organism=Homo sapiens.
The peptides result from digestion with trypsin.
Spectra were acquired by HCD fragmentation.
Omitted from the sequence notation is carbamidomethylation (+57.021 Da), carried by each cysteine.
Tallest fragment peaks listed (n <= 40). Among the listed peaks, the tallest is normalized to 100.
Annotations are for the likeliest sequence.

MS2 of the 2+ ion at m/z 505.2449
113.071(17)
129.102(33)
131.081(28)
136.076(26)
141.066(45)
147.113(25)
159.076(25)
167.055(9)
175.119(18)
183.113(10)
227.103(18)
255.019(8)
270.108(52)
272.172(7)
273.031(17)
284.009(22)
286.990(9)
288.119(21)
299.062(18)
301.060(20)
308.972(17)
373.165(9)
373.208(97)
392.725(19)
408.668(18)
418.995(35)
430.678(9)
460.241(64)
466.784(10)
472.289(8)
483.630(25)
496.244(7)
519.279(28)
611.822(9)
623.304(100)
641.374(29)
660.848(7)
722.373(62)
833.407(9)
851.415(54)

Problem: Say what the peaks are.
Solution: y5 (623.304), y3 (373.208), y4 (460.241), y6 (722.373), y7 (851.415), b3-18 (270.108), b2-18 (141.066), y1-18 (129.102), a2 (131.081), imm. Y (136.076), y1 (147.113), b2 (159.076), b3 (288.119), internal-PE (227.103), y7-18 (833.407), prec-18^2+ (496.244)

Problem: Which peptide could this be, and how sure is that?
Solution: GTQ(deam)VYSPEK
Confidence in the match: 0.99

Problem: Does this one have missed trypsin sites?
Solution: Missed sites: 0.

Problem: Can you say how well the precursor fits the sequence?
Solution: We calculate m/z 505.2455, so the error is -1.1 ppm.

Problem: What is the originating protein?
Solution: U5 small nuclear ribonucleoprotein 200 kDa helicase (SNRNP200, O75643), residues 830 to 838.

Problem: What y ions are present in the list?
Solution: y1, y3, y4, y5, y6 and y7.